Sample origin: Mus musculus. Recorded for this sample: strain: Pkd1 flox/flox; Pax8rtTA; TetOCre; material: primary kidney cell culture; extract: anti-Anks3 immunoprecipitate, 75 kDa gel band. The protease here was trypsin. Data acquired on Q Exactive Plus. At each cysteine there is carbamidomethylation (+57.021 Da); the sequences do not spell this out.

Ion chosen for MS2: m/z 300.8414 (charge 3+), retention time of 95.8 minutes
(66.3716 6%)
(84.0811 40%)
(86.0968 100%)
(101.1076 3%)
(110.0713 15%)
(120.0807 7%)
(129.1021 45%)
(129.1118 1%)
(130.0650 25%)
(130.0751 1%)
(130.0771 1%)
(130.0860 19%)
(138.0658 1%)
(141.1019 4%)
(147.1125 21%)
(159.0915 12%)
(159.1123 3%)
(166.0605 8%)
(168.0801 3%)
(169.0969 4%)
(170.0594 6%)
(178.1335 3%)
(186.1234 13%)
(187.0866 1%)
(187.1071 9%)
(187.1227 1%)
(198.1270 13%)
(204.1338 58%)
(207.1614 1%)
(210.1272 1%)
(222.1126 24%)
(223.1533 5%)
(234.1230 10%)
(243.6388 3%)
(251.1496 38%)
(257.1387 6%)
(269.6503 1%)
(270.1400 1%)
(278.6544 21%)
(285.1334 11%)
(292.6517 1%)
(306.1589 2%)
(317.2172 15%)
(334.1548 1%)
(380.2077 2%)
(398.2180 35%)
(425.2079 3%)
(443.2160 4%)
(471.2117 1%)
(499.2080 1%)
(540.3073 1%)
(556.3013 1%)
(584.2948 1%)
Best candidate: LHFWLGK, high, 98%
Elemental formula: C46H65N11O8
Precursor error: +0.7 ppm
Backbone bonds with an ion: 5 of 6
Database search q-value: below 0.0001
Precursor neutral mass: 899.502 Da
Order taken from the database: L1-H2
Peak identities: 84.0811 (imm. K-NH3) | 86.0968 (imm. L/I) | 101.1076 (imm. K) | 110.0713 (imm. H) | 120.0807 (imm. F) | 129.1021 (y1-H2O) | 130.0860 (y1-NH3) | 147.1125 (y1) | 159.0915 (imm. W) | 159.1123 (y3 2+) | 186.1234 (y2-H2O) | 187.1071 (y2-NH3) | 204.1338 (y2) | 223.1533 (a2) | 243.6388 (y4-NH3 2+) | 251.1496 (b2) | 257.1387 (int HF-CO) | 285.1334 (int HF) | 292.6517 (b4 2+) | 306.1589 (int FW-CO) | 317.2172 (y3) | 334.1548 (int FW) | 380.2077 (b3-H2O) | 398.2180 (b3) | 471.2117 (int HFW) | 556.3013 (a4) | 584.2948 (b4)